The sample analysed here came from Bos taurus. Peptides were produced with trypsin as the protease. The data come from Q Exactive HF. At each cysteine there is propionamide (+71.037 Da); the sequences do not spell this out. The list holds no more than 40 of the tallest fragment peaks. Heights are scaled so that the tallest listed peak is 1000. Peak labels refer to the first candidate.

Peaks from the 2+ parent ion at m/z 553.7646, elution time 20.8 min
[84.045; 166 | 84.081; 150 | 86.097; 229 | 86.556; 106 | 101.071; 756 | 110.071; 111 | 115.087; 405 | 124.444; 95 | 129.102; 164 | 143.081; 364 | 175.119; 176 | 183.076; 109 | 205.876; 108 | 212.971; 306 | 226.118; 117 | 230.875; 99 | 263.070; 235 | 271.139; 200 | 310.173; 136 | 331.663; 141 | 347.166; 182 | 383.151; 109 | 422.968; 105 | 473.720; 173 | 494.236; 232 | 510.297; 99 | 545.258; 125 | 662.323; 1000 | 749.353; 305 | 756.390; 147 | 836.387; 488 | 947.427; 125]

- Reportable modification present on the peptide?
  No reportable modification.

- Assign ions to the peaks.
  175.119 (y1 +R); 347.166 (y3 +GD); 494.236 (y4 +F); 662.323 (y6 +PA); 331.663 (y6(2+)); 749.353 (y7 +S); 836.387 (y8 +S); 143.081 (b2 +AA); 271.139 (b3 +Q); 947.427 (y9-17); 473.720 (y9-18(2+)); 115.087 (a2); 84.045 (Imm-Q-17); 101.071 (Imm-Q)

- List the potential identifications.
  AAQSSPAFGDR (0.99)

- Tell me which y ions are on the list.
  y1, y3, y4, y6, y7 and y8.

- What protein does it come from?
  Delta-aminolevulinic acid dehydratase (ALAD, Q58DK5), residues 211 to 221.

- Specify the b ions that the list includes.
  b2 and b3.